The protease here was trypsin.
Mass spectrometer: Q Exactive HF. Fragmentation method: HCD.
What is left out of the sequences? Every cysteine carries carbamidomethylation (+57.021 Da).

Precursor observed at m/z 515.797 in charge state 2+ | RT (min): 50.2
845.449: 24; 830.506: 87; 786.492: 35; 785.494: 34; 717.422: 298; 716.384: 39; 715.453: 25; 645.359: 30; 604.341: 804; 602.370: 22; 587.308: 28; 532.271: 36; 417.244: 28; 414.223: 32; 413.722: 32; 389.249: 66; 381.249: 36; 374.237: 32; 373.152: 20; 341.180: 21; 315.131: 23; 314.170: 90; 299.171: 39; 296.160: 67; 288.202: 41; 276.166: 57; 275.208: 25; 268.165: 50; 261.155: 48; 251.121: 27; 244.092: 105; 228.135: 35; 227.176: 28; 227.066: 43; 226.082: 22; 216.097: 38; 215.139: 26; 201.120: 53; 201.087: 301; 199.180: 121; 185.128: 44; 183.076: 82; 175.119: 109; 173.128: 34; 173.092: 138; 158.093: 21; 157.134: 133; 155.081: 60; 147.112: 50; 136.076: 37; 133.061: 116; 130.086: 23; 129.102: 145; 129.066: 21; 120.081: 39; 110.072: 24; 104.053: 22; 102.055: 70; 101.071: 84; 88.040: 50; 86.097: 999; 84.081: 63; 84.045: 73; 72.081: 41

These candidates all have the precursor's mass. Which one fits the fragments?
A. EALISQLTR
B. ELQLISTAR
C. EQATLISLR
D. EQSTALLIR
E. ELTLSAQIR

A, peptide EALISQLTR. b and y ions matched to peaks: 8 for A, 1 for B, 2 for C, 2 for D and 2 for E.

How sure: firm
Annotated peaks: 84.05 E-18 immonium | 86.10 L/I immonium | 101.07 Q immonium | 102.06 a1 | 157.13 int AL-28 | 158.09 y1-17 | 173.09 a2 | 175.12 y1 | 183.08 b2-18 | 185.13 int AL | 199.18 int LI-28 | 201.09 b2 | 215.14 int LT | 216.10 int SQ | 227.18 int LI | 276.17 y2 | 296.16 b3-18 | 314.17 b3 | 389.25 y3 | 587.31 y5-17 | 604.34 y5 | 717.42 y6 | 830.51 y7